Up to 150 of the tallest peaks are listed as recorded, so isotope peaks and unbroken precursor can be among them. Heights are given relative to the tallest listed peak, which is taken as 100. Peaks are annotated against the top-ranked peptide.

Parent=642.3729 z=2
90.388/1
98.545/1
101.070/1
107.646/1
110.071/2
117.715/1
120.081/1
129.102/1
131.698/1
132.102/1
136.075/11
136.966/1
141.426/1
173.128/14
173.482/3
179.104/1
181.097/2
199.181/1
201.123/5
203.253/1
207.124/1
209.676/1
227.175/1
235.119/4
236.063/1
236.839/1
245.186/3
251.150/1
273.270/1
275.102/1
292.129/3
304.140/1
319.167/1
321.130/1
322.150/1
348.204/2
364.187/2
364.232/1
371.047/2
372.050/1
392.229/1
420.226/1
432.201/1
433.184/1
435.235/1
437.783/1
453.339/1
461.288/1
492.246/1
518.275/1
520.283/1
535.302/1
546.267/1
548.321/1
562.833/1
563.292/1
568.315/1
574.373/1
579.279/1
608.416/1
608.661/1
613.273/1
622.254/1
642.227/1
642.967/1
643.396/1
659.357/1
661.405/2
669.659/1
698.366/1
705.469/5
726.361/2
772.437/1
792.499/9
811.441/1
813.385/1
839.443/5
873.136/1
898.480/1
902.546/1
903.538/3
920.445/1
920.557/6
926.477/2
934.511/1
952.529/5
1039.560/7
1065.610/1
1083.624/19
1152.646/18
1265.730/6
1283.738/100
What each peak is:
- 132.10: y1
- 245.19: y2
- 608.42: y5
- 705.47: y6
- 792.50: y7
- 920.56: y8
- 1083.62: y9
- 201.12: b2
- 364.19: b3
- 492.25: b4
- 579.28: b5
- 813.39: b7
- 926.48: b8
- 1039.56: b9
- 520.28: b9^2
- 1152.65: b10
- 227.18: y2-H2O
- 902.55: y8-H2O
- 903.54: y8-NH3
- 1065.61: y9-H2O
- 568.32: b10-NH3^2
- 173.13: a2
- 898.48: a8
- 1283.74: precursor
- 207.12: internal PH-CO
- 235.12: internal PH
- 251.15: internal HL
- 292.13: internal YQ
- 304.14: internal SPH-H2O
- 322.15: internal SPH
- 348.20: internal PHL
- 364.23: internal HLL
- 435.24: internal SPHL
- 461.29: internal PHLL
- 574.37: internal PHLLL
- 101.07: Imm-Q
- 110.07: Imm-H
- 136.08: Imm-Y
Best candidate: SLYQSPHLLLL
Probability correct: 0.99
Also possible: nothing close
Mods: none; Formula: C61H98N14O16; Mass error: +2.1 ppm; Source protein: Ras-associating and dilute domain-containing protein (RADIL, Q96JH8); Location: 244-254; Residues whose order the peaks leave open: S1-L2

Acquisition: Species of origin: Homo sapiens. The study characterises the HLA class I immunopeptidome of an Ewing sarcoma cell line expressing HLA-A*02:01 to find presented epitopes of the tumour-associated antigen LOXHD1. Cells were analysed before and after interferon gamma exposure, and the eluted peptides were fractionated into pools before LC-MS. Sample details: run type: fraction series; strain: SK-N-MC expressing HLA-A*02:01; material: cells; health: Ewing sarcoma; treatment: untreated; extract: HLA class I peptides (bb7.2 immunoprecipitation); fraction: 10. No enzymatic digestion preceded the measurement of these peptides. The spectra were recorded on Orbitrap Fusion.